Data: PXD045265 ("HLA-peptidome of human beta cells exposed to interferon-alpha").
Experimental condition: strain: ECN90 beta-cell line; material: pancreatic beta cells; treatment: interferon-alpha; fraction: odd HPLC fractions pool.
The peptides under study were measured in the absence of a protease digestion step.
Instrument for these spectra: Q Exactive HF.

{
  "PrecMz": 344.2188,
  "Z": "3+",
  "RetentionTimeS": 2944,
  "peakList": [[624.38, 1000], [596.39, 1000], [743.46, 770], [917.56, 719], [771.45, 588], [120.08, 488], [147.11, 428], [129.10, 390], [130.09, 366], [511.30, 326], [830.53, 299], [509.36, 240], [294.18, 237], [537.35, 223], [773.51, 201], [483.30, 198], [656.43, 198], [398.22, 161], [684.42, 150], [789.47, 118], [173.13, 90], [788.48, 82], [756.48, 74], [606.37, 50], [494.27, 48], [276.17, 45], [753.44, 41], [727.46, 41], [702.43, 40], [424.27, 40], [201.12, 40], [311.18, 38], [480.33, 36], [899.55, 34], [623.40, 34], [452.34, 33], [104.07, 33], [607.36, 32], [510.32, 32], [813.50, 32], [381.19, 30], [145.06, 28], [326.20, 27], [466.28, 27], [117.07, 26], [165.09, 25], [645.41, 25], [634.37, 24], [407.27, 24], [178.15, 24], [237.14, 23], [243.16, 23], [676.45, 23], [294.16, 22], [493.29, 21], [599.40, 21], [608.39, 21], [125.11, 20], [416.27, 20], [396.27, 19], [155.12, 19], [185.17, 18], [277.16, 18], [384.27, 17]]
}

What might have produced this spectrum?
{"LSGPRLLFK": "firm, 99%"}

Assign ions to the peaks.
| m/z | ion |
|---|---|
| 117.07 | int SG-CO |
| 120.08 | imm F |
| 129.10 | y1-H2O |
| 130.09 | y1-NH3 |
| 145.06 | int SG |
| 147.11 | y1 |
| 173.13 | a2 |
| 201.12 | b2 |
| 276.17 | y2-H2O |
| 277.16 | y2-NH3 |
| 294.18 | y2 |
| 311.18 | int GPR |
| 398.22 | int SGPR |
| 407.27 | y3 |
| 424.27 | int GPRL |
| 480.33 | int PRLL |
| 483.30 | a5 |
| 493.29 | b5-H2O |
| 494.27 | b5-NH3 |
| 511.30 | b5 |
| 596.39 | a6 |
| 606.37 | b6-H2O |
| 607.36 | b6-NH3 |
| 624.38 | b6 |
| 676.45 | y5 |
| 756.48 | y6-NH3 |
| 773.51 | y6 |
| 813.50 | y7-NH3 |
| 830.53 | y7 |
| 899.55 | y8-H2O |
| 917.56 | y8 |

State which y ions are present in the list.
y1, y2, y3, y5, y6, y7 and y8.

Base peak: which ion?
mz=624.38; ion=b6; description=the first 6 residues (LSGPRL), charge 1+

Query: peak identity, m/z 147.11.
At m/z 147.11: y1, corresponding to the last residue (K), charge 1+.

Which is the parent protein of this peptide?
Proline-rich nuclear receptor coactivator 2 (PNRC2, Q9NPJ4), residues 78 to 86.